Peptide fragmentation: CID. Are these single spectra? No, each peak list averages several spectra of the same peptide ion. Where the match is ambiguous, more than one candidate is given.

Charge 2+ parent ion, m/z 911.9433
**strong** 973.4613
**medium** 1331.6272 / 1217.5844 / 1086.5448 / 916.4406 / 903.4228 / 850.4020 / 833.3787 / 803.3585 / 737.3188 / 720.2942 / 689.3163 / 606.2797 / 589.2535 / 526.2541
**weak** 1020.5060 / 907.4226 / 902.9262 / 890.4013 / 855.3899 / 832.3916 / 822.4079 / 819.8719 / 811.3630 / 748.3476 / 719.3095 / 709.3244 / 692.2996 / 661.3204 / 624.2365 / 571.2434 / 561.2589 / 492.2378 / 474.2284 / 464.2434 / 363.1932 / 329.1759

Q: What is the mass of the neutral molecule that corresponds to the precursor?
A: 1821.872 Da, i.e. (m/z − 1.00728) × 2.

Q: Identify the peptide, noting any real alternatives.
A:
- LAGSYNMLGLNYYTSR 99%

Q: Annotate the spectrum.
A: 329.18 (b4), 363.19 (y3), 464.24 (a5), 474.23 (b5-H2O), 492.24 (b5), 526.25 (y4), 589.25 (b6-NH3), 606.28 (b6), 689.32 (y5), 709.32 (a7), 719.31 (b7-H2O), 720.29 (b7-NH3), 737.32 (b7), 803.36 (y6), 811.36 (y14-NH3^2+), 819.87 (y14^2+), 822.41 (a8), 832.39 (b8-H2O), 833.38 (b8-NH3), 850.40 (b8), 855.39 (y15^2+), 890.40 (b9-NH3), 902.93 (prec-H2O^2+), 903.42 (prec-NH3^2+), 907.42 (b9), 916.44 (y7), 973.46 (y8), 1020.51 (b10), 1086.54 (y9), 1217.58 (y10), 1331.63 (y11)

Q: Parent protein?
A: 4-hydroxy-7-methoxy-3-oxo-3,4-dihydro-2H-1,4-benzoxazin-2-yl glucoside beta-D-glucosidase 1, chloroplastic (GLU1, P49235), residues 375 to 390.

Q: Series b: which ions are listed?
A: b4, b5, b6, b7, b8, b9 and b10.

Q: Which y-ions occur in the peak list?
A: y3, y4, y5, y6, y7, y8, y9, y10, y11, y14 and y15.

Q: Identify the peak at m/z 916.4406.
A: The ion observed at m/z 916.4406 is y7. It represents the last 7 residues (LNYYTSR), charge 1+.